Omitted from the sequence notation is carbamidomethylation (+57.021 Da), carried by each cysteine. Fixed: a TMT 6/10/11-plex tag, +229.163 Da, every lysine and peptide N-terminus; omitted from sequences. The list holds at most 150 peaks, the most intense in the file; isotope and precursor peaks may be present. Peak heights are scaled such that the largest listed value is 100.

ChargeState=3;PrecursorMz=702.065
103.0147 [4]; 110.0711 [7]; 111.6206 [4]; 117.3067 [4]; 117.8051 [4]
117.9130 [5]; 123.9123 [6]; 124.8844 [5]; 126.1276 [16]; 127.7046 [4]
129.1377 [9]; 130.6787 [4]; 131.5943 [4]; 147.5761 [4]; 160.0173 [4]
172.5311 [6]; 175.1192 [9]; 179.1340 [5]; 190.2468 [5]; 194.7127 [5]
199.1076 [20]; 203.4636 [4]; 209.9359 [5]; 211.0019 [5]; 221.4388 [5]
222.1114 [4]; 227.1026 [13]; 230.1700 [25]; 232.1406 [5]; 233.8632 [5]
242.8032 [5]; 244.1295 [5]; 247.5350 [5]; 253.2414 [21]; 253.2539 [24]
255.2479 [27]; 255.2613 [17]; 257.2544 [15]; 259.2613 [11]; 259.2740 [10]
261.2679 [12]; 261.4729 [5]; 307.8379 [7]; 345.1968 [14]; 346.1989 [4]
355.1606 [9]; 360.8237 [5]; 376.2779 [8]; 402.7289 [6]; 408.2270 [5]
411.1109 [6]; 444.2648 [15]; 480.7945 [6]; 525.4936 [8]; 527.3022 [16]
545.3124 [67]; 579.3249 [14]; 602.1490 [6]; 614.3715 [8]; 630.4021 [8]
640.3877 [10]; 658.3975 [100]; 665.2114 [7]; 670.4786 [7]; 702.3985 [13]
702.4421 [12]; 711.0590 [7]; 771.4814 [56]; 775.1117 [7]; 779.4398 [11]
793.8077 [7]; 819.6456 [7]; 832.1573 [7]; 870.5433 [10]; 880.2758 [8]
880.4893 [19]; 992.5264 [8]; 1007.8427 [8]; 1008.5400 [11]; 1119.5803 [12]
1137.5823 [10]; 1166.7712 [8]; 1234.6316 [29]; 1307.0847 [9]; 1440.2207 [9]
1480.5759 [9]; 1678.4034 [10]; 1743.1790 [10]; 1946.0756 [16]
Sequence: DVTLLVPEQTTVGSFIR
Confidence: 0.99
PTMs: only the fixed ones
Calculated monoisotopic mass: 2103.1779 Da
Explained intensity: 51%
Bonds covered: 12 of 16
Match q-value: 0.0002
Organism: Mytilus galloprovincialis
Measured neutral mass: 2103.173 Da
Interpreted peaks:
126.13	tag reporter
129.14	tag reporter
175.12	y1
199.11	int. PE-28
227.10	int. PE
230.17	cleaved tag
244.13	int. VGS
345.20	b1
346.20	b1 iso1
355.16	int. PEQ
444.26	b2
527.30	b3-18
545.31	b3
579.32	y5
630.40	a4
640.39	b4-18
658.40	b4
771.48	b5
779.44	y7
870.54	b6
880.49	y8
1008.54	y9
1119.58	y10-18
1137.58	y10
1234.63	y11

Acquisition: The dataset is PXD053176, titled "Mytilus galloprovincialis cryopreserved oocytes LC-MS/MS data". The sample comes from Mytilus galloprovincialis. The sample: material: oocytes; multiplexed conditions: seawater control, DMSO 1.5 M, ethylene glycol 1.5 M, each cryoprotectant with flash freezing or monitored slow freezing; fraction: 5. The peptides come from proteins digested with trypsin. The mass spectrometer used for acquisition was LTQ Orbitrap Elite.